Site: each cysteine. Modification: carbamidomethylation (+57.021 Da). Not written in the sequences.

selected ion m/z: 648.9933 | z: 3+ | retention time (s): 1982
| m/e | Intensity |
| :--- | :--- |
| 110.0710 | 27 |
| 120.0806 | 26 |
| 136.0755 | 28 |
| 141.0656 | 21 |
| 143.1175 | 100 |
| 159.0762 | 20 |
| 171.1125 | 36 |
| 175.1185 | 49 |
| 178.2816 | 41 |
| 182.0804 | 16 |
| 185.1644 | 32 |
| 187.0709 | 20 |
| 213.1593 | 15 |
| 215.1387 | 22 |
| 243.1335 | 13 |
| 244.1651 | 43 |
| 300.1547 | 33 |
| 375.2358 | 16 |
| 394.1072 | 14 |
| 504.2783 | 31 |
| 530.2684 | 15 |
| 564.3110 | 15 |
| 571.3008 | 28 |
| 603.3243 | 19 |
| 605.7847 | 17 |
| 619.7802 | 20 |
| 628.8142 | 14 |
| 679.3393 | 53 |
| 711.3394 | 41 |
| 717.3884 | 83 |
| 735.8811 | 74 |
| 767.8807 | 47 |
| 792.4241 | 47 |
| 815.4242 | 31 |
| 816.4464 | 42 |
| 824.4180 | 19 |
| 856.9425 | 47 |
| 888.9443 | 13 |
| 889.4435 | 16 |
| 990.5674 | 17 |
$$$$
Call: VLEGMVEENQVNVEVTR
Estimated confidence: highly likely, 90%
Mods: none
Elemental formula: C81H137N23O30S
Monoisotopic mass: 1943.9622 Da
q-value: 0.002
Organism: Homo sapiens
Neutral mass: 1943.958 Da
Order not fixed by the main ion series: V1-L2, E3-M5, V6-Q10, N12-V13, V15-T16
Peak assignments: y6 (717.3884), y1 (175.1185), y7 (816.4464), internal LEG (300.1547), a2 (185.1644), y4 (504.2783), y3 (375.2358), b2 (213.1593), b5 (530.2684)

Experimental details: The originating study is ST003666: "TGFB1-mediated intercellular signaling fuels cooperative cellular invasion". The sample analysed here came from Homo sapiens. Sample details: material: conditioned medium; strain: follower subpopulation. Cleavage enzyme: trypsin. Spectra were recorded on Thermo Orbitrap Fusion Lumos Tribrid using HCD fragmentation.